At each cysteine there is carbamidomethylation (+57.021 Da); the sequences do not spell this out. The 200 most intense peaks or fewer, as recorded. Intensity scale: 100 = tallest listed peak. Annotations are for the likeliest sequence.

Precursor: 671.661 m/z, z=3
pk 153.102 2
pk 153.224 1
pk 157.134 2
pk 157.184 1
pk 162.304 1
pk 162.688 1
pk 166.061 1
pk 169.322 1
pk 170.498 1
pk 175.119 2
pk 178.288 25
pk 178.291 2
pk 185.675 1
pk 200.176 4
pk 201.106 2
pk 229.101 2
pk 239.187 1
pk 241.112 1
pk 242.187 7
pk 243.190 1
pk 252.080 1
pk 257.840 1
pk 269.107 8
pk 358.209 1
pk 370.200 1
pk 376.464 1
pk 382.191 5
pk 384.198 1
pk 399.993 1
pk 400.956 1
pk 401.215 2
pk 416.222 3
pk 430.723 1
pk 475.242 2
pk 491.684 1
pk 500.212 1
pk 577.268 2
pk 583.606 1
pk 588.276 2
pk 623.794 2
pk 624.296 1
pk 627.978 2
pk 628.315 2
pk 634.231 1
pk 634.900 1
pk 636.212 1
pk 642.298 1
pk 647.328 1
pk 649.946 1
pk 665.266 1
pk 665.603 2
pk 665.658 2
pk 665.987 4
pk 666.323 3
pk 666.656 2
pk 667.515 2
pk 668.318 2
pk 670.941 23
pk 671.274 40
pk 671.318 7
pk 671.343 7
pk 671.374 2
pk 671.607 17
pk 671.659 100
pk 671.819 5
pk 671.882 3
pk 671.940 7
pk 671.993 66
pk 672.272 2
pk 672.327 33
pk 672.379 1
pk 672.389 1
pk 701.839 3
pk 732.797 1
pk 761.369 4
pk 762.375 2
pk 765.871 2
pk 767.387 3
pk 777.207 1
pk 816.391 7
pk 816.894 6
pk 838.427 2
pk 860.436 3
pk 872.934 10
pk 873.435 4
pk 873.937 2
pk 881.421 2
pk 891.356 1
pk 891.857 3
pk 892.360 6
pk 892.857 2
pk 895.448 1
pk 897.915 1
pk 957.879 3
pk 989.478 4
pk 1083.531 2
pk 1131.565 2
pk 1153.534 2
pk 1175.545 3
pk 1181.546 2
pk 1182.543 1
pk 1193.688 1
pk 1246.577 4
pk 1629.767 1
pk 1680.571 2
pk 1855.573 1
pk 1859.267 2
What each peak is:
- y1, 175.119
- a2, 241.112
- b2, 269.107
- b3, 382.191
- b7 2+, 384.198
- y7 2+, 430.723
- y3, 475.242
- b11 2+, 577.268
- y10 2+, 588.276
- y11 2+, 623.794
- y11 2+ iso1, 624.296
- y17 3+, 627.978
- y17 3+ iso1, 628.315
- y5, 647.328
- p-H2O 3+, 665.658
- p-NH3 3+, 665.987
- p-NH3 3+ iso1, 666.323
- p-NH3 3+ iso2, 666.656
- b6, 668.318
- p 3+, 671.659
- y13 2+, 701.839
- y6, 761.369
- y6 iso1, 762.375
- y14 2+, 765.871
- b7, 767.387
- y15 2+, 816.391
- y15 2+ iso1, 816.894
- b8, 838.427
- y7, 860.436
- y16 2+, 872.934
- y16 2+ iso1, 873.435
- y16 2+ iso2, 873.937
- b9, 895.448
- y8, 989.478
- b11, 1153.534
- y10, 1175.545
- y11, 1246.577
Best match: MHITQGVAGEEVNTAHYR
Certainty: 0.99
Other possibilities: none
Elemental formula: C85H133N27O28S; Share of listed intensity explained: 38%; From protein: Iron-sulfur cluster assembly protein SufD (sufD, P77689); Precursor neutral mass: 2011.961 Da; Order not shown by the fragments: T14-A15, H16-Y17

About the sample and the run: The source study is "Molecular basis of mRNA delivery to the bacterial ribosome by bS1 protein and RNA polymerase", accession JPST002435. The sample material stems from Escherichia coli. Enzyme: trypsin. Recorded with HCD fragmentation (instrument: Orbitrap Fusion Lumos).